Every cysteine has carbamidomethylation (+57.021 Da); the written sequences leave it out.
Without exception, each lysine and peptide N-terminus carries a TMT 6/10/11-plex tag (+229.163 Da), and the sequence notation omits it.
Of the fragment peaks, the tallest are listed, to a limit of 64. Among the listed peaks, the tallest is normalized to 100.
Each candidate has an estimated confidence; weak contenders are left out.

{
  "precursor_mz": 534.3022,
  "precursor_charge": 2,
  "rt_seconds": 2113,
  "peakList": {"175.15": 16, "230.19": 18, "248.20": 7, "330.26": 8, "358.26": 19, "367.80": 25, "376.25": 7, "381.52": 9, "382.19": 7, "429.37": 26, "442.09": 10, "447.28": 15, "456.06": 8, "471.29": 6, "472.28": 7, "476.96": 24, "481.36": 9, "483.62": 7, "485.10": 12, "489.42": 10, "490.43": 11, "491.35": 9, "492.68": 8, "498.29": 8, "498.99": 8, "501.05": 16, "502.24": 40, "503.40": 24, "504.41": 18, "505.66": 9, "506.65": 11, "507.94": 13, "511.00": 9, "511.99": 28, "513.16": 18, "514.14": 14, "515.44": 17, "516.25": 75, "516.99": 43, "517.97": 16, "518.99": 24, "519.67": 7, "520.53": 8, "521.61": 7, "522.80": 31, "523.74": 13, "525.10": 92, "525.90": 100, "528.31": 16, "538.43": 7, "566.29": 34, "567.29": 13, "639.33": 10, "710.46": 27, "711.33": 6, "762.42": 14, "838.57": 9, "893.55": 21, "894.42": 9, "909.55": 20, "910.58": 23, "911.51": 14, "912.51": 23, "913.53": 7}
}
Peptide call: QAHPVMR
Reliability: 90%
PTMs: only the fixed ones
Calculated mass: 1066.5909 Da
Matched intensity: 29%
Cleavages seen: 5 of 6
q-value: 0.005
Protein match: RRP12-like protein (RRP12, Q5JTH9)
Protein positions: 504-510
Protein's organism: Homo sapiens
Residues the ladder does not order: P4-V5
Annotated peaks: 175.15: y1, 502.24: y4, 639.33: y5, 710.46: y6, 358.26: b1, 429.37: b2, 566.29: b3, 762.42: b5, 893.55: b6, 330.26: a1, 538.43: a3, 525.10: precursor-H2O++, 567.29: b3 isotope, 711.33: y6 isotope, 894.42: b6 isotope

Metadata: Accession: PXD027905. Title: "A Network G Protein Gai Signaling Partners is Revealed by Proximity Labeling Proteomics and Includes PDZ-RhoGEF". Species sampled: Homo sapiens. Protein cleavage by trypsin. The instrument was Orbitrap Fusion, and the fragmentation method was CID. The fragment scans are low resolution (about ±0.5 m/z).